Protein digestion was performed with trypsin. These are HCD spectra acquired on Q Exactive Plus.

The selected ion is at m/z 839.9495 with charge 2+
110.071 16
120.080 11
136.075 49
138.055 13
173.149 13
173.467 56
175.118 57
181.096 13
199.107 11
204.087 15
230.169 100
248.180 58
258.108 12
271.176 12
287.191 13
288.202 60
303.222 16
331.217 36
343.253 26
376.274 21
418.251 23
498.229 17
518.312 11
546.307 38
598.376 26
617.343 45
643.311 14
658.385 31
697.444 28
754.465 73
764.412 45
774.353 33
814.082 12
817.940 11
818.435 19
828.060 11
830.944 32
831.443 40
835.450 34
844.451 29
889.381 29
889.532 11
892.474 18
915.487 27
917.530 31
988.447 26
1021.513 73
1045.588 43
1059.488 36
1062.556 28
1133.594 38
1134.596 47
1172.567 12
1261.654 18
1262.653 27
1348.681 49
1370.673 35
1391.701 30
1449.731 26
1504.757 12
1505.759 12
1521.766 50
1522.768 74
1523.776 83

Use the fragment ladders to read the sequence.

The uncharged mass of the precursor at m/z 839.9495 (2+) is 1677.884 Da.

y ions in order from the C-terminus, measured from water plus a proton (19.018):
y1 175.118: +156.100 = R
y2 288.202: +113.084 = L/I
y 658.385: +370.183 = residues not identified by this step
y 844.451: +186.066 = a gap, perhaps W, or A + D, or E + G
y 915.487: +71.036 = A
y 1062.556: +147.069 = F
y 1133.594: +71.038 = A
y 1261.654: +128.060 = Q
y 1348.681: +87.027 = S
Remainder from the last y ion to MH+: 330.21 = T with the terminal +229.16

In the b series, reading runs from the N-terminus and begins at a proton (1.007):
b1 331.217: +330.210 = T with the terminal +229.16
b2 418.251: +87.034 = S
b3 546.307: +128.056 = Q
b4 617.343: +71.036 = A
b5 764.412: +147.069 = F
b6 835.450: +71.038 = A
b7 892.474: +57.024 = G
b8 1021.513: +129.039 = E
b9 1134.596: +113.083 = L/I
b10 1262.653: +128.057 = Q
b11 1391.701: +129.048 = E
MH+ - H2O - last b ion: 269.18 = a gap, perhaps L/I + R

Calculated mass 1677.889 Da; matched peptide (+229.16)-TSQAFAGEIQELR. Caveat: nothing in these steps tells L from I.

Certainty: 0.99
Peak annotations:
y1	175.12
y2	288.20
y5	658.39
y7	844.45
y8	915.49
y9	1062.56
y10	1133.59
y11	1261.65
y12	1348.68
b1	331.22
b2	418.25
b3	546.31
b4	617.34
b5	764.41
b6	835.45
b7	892.47
b8	1021.51
b9	1134.60
b10	1262.65
b11	1391.70
y2-NH3	271.18
a1	303.22
a3	518.31
p-H2O(2+)	830.94
p-NH3(2+)	831.44
internal QE	258.11
imm(F)	120.08
intact tag	230.17